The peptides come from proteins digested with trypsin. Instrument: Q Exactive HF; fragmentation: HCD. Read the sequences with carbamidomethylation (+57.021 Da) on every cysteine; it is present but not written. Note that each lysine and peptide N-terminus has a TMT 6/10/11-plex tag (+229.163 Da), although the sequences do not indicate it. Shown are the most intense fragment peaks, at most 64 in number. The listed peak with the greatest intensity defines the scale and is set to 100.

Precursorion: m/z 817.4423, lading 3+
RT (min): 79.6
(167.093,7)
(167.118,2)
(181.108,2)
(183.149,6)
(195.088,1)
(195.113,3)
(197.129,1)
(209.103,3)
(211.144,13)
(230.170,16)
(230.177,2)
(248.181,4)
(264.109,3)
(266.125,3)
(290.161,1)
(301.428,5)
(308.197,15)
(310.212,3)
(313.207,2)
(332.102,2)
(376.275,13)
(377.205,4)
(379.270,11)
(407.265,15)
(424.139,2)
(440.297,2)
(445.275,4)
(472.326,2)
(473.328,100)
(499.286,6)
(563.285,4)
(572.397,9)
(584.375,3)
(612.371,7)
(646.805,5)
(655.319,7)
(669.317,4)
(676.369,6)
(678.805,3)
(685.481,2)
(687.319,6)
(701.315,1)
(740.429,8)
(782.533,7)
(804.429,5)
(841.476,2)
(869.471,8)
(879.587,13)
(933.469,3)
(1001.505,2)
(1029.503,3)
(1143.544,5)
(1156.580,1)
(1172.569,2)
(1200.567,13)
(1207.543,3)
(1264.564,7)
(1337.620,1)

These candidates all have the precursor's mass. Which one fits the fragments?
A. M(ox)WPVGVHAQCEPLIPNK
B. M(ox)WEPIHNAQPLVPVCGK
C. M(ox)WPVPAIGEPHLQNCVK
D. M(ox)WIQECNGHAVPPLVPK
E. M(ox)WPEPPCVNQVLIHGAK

D, i.e. M(ox)WIQECNGHAVPPLVPK. Matches among the b and y ions: 4 for A, 3 for B, 3 for C, 15 for D and 3 for E.

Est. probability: 0.99
Peaks accounted for: 376.275 (y1), 473.328 (y2), 572.397 (y3), 685.481 (y4), 782.533 (y5), 879.587 (y6), 440.297 (y6²⁺), 377.205 (b1), 563.285 (b2), 676.369 (b3), 804.429 (b4), 933.469 (b5), 1207.543 (b7), 1264.564 (b8), 701.315 (b9²⁺), 499.286 (b2-CH4SO), 612.371 (b3-CH4SO), 740.429 (b4-CH4SO), 869.471 (b5-CH4SO), 1143.544 (b7-CH4SO), 1200.567 (b8-CH4SO), 1337.620 (b9-CH4SO), 1029.503 (b16-NH3²⁺), 167.093 (GH-CO internal), 167.118 (PP-CO internal), 181.108 (HA-CO internal), 183.149 (PL-CO internal), 195.088 (GH internal), 195.113 (PP internal), 197.129 (VP internal), 209.103 (HA internal), 211.144 (PL internal), 266.125 (GHA internal), 308.197 (PPL internal), 310.212 (PLV internal), 332.102 (CNG internal), 407.265 (VPPL internal), 230.170 (whole tag)